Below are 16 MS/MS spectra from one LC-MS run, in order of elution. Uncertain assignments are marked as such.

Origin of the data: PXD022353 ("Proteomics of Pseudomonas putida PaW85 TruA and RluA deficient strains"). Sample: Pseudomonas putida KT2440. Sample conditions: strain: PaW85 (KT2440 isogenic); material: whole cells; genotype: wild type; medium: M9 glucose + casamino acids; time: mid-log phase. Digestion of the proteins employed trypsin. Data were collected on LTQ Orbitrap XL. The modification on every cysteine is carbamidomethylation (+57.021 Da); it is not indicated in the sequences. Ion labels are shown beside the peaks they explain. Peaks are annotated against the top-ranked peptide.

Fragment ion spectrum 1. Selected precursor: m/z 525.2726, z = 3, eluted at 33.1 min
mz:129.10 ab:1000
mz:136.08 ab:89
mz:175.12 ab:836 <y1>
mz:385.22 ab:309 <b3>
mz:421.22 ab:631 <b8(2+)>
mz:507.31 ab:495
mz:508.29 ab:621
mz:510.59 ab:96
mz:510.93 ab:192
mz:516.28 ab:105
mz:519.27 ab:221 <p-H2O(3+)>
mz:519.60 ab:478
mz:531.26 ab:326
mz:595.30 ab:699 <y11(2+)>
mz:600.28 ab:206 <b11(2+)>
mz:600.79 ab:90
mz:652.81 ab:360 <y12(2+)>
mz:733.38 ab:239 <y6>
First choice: LRDAGRGDETQVTR (fairly high, 90%)
Precursor mass error: -0.5 ppm | Protein match: Efflux transporter (PP_0179, Q88RF1) | Residues: 211-224 | Residues the ladder does not order: L1-R2, A4-D8, E9-Q11, V12-T13

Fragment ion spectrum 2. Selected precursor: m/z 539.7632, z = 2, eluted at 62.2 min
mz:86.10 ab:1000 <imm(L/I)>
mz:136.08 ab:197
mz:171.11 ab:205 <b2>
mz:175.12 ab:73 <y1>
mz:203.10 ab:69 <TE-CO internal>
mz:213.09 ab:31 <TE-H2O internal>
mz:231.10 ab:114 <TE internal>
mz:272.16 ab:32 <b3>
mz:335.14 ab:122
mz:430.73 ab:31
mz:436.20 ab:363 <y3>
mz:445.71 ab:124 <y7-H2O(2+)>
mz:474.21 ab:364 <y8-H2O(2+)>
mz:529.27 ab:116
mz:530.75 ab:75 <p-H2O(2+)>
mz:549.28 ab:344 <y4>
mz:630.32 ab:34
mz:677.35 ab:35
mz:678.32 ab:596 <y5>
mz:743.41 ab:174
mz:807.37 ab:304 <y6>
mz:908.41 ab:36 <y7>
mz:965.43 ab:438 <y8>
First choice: LGTEEICTR (high, 99%)
Precursor mass error: -0.6 ppm | Protein match: TIGR04255 family protein (PP_0018, Q88RW1) | Residues: 244-252 | Residues the ladder does not order: C7-T8

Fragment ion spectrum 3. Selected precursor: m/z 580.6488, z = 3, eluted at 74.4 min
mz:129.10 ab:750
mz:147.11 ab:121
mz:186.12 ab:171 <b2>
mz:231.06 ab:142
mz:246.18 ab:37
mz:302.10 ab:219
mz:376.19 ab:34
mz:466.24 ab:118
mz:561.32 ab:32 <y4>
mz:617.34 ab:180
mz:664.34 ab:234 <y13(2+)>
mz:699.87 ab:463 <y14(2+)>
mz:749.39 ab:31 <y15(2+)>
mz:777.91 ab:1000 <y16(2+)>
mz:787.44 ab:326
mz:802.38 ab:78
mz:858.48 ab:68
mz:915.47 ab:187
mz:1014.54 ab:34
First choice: GKGVAPVRGGGAGDLLCR (fairly high, 90%)
Precursor mass error: -0.9 ppm | Protein match: Chaperone protein DnaJ (dnaJ, Q88DU3) | Residues: 310-327 | Residues the ladder does not order: G1-K2, P6-D14, L15-R18

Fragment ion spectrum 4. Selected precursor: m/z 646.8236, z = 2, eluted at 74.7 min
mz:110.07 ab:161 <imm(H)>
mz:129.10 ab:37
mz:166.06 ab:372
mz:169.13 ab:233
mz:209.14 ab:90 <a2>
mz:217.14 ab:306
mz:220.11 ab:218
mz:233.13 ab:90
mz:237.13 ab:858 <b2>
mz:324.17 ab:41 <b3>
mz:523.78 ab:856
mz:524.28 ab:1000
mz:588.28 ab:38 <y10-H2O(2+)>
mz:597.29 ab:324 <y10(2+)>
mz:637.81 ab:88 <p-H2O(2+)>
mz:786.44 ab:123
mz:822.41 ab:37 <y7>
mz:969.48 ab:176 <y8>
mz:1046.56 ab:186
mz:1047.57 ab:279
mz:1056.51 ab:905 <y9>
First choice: VHSFCVTSTVR (fairly high, 90%)
Precursor mass error: -1.3 ppm | Protein match: dTTP/UTP pyrophosphatase (maf-1, Q88PB4) | Residues: 115-125 | Residues the ladder does not order: C5-R11

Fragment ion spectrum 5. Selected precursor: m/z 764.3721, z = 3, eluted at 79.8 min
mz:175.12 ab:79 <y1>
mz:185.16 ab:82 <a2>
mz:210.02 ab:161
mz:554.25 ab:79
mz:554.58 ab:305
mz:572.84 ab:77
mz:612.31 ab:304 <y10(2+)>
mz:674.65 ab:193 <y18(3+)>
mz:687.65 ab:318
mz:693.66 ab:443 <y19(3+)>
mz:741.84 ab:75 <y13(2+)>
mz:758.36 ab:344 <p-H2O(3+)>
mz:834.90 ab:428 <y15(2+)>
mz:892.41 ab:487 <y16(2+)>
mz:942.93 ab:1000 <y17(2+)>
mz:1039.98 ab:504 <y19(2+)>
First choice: VIGHTDSVGSDSYNQALSERR (fairly high, 90%)
Precursor mass error: +0.3 ppm | Protein match: OmpA family protein (PP_1122, Q88NT2) | Residues: 195-215 | Residues the ladder does not order: V1-I2, S7-V8, G9-D11, S12-R20

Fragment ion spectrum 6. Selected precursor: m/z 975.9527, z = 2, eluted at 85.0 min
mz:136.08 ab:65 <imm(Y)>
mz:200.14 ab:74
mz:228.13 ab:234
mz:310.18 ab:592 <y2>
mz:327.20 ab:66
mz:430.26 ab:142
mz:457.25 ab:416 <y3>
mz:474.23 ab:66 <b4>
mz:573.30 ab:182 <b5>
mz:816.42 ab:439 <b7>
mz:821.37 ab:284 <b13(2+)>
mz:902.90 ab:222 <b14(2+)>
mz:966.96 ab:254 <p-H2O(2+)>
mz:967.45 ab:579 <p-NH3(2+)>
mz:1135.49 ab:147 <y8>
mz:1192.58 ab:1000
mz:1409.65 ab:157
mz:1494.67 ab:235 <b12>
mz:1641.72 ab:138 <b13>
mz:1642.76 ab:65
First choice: SRTEVKDEEYQEFYK (fairly high, 90%)
Precursor mass error: -5.0 ppm | Protein match: Chaperone protein HtpG (htpG, Q88FB9) | Residues: 243-257 | Residues the ladder does not order: S1-E4, K6-D7, E8-E12

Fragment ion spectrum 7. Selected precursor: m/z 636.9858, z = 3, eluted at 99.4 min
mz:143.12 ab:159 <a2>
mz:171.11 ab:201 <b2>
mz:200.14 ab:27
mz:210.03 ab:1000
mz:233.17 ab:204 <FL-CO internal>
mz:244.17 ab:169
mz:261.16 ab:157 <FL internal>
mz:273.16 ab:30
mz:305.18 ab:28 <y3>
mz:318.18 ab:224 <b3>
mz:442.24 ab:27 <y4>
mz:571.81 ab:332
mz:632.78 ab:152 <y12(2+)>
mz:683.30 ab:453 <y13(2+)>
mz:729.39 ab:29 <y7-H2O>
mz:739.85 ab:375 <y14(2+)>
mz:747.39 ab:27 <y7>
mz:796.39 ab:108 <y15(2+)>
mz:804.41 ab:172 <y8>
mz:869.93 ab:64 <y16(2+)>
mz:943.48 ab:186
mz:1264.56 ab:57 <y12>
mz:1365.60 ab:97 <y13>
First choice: VAFLITSDEEGPAHHGTK (high, 99%)
Precursor mass error: -1.1 ppm | Protein match: Succinyl-diaminopimelate desuccinylase (dapE, Q88MP5) | Residues: 133-150 | Residues the ladder does not order: V1-A2, S7-E10, P12-H14, G16-K18

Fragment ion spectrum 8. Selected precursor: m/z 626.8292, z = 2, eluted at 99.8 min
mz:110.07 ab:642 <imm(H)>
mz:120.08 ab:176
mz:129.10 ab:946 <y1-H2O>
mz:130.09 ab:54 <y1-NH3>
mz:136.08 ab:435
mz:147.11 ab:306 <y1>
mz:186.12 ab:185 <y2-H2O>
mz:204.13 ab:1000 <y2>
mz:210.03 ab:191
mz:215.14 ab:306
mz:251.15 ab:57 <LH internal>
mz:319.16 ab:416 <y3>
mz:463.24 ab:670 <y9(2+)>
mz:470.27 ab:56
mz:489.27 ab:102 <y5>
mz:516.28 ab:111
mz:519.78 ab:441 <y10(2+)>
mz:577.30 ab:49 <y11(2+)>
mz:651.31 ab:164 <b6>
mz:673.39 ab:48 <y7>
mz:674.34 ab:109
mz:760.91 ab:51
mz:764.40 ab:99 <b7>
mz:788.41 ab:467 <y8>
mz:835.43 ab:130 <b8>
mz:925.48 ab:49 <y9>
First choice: VDLHDAIAVDGK (high, 99%)
Precursor mass error: -1.7 ppm | Protein match: Pseudouridine synthase (rluB, A0A140FWP7) | Residues: 56-67 | Residues the ladder does not order: none

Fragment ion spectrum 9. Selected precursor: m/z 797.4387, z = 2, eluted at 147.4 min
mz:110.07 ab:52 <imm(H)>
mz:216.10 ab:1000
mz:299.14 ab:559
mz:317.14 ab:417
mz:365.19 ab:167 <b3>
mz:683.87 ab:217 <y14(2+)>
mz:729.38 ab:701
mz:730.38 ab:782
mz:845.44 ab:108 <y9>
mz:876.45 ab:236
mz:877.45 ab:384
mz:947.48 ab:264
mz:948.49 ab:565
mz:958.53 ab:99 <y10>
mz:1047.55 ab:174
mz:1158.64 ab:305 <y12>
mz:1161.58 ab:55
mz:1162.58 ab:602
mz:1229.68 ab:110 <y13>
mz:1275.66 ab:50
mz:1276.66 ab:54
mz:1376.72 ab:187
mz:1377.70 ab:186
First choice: LNHASLLDGGLLSGAR (fairly high, 90%)
Precursor mass error: -0.4 ppm | Protein match: 8-amino-7-oxononanoate synthase (bioF, Q88QX1) | Residues: 129-144 | Residues the ladder does not order: L1-N2, S5-L6, D8-R16
Probable co-eluting peptide: SQTIDVAFPVADEAK, charge 2, m/z 795.90; its peaks: b2 216.10, b3 317.14, y7 729.38, y8 876.45, y9 947.48, y11 1161.58

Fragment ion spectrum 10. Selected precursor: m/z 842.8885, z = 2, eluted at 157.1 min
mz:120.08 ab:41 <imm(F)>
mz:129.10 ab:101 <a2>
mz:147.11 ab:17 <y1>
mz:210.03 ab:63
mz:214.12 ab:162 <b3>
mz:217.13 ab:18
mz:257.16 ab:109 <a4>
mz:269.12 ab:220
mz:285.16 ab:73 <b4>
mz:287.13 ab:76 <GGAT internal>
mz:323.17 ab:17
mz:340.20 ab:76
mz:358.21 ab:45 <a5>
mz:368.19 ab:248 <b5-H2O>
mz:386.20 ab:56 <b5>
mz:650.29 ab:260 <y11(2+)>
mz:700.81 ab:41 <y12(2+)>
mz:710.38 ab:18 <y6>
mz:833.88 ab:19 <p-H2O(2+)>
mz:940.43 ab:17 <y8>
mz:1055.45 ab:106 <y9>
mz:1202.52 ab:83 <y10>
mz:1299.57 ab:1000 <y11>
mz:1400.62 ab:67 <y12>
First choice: VGGATPFDDDEFSSLK (high, 99%)
Precursor mass error: -0.2 ppm | Protein match: Aldehyde oxidase and xanthine dehydrogenase (PP_4234, A0A140FWL5) | Residues: 201-216 | Residues the ladder does not order: V1-G3, E11-L15

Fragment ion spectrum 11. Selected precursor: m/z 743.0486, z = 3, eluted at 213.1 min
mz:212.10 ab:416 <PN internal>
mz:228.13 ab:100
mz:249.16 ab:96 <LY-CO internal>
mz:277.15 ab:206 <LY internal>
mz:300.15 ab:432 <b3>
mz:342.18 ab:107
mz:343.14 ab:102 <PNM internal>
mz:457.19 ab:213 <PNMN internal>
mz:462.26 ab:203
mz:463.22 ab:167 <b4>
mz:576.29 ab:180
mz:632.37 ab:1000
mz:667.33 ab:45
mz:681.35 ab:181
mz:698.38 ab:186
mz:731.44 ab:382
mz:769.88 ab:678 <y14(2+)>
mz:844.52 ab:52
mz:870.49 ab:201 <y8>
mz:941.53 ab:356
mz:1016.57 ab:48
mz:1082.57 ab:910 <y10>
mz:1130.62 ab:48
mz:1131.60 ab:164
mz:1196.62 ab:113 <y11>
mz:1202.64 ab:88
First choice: ADLYLIPNMNPDGAFLGHLR (fairly high, 90%)
Precursor mass error: -0.7 ppm | Protein match: Peptidase M14 domain-containing protein (PP_2364, Q88KC6) | Residues: 205-224 | Residues the ladder does not order: A1-L3, P7-M9, P11-D12, G13-R20

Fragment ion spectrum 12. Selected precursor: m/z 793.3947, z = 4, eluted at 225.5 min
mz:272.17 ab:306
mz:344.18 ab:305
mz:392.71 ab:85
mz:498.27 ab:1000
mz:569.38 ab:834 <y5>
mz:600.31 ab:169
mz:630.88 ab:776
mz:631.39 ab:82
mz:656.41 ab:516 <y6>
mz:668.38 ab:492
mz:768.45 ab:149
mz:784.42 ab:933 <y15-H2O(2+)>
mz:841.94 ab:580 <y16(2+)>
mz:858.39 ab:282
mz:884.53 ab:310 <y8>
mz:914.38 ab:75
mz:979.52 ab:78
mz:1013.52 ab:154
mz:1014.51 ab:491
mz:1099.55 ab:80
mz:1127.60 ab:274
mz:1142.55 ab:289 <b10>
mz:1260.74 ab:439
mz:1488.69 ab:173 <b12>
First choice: FSRPLTGGYYWCPPMSETGVDLSPLLRA (low, 60%)

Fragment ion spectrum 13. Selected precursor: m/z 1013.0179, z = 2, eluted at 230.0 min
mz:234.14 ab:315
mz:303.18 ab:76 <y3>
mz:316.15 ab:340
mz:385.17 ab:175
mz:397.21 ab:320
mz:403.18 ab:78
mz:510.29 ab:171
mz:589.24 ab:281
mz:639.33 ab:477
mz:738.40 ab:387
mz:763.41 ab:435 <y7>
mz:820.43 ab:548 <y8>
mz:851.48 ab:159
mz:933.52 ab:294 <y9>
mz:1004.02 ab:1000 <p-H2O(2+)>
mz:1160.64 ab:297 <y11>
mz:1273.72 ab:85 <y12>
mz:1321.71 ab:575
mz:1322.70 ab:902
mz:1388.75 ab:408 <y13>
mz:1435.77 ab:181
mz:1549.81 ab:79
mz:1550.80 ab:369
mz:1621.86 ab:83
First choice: EGVVDHDLNLLGFALEAGR (fairly high, 90%)
Precursor mass error: -5.7 ppm | Protein match: GTPase Der (der, Q88PJ3) | Residues: 286-304 | Residues the ladder does not order: E1-H6, N9-L10, F13-E16, A17-R19

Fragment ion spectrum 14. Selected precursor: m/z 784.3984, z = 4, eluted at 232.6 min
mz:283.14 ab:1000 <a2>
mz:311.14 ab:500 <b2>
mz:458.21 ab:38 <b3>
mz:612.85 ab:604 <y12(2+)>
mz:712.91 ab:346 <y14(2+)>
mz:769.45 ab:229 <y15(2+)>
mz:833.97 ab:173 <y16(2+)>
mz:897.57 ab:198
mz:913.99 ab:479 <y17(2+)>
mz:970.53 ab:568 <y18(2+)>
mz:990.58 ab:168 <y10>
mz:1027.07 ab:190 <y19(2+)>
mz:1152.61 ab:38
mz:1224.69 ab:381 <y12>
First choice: FYFASDTSYILCELSLPHGPHVIGVVGR (fairly high, 90%)
Precursor mass error: -1.6 ppm | Protein match: Chromosome partitioning protein ParA (PP_0693, Q88Q05) | Residues: 71-98 | Residues the ladder does not order: F1-Y2, A4-Y9, S15-L16, P17-H18, G19-R28

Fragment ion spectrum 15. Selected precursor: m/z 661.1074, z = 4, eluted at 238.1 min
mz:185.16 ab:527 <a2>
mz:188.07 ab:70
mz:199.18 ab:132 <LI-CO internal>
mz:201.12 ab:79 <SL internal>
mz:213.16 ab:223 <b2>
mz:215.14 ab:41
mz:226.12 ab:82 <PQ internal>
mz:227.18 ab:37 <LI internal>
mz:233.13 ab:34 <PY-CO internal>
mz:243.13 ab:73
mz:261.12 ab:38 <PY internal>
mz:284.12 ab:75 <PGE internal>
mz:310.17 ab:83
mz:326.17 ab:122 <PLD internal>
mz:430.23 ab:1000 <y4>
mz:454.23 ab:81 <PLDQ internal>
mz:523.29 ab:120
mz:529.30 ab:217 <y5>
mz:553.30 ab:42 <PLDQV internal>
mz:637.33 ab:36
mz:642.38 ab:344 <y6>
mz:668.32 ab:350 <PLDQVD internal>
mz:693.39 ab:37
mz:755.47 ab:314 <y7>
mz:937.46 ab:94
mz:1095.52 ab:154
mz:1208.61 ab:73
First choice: IVPLDQVDPQSSPYFSLIIVPGEK (low, 60%)

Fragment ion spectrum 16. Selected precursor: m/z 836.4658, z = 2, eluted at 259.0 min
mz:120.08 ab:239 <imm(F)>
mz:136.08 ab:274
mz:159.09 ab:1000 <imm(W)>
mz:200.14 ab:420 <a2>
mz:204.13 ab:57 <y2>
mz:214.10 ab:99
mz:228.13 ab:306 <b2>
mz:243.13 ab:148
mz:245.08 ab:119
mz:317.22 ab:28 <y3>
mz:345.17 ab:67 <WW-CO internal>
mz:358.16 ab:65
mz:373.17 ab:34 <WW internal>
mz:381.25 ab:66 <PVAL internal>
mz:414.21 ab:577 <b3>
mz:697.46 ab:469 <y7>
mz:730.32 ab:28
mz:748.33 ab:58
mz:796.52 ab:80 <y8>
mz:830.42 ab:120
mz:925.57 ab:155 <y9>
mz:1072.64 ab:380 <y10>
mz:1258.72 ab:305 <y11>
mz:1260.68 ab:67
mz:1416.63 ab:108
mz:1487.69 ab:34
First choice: NLWWFEVPVALLGK (high, 99%)
Precursor mass error: -0.8 ppm | Protein match: Uncharacterized protein (PP_4562, Q88EA4) | Residues: 36-49 | Residues the ladder does not order: N1-L2, P8-L11, G13-K14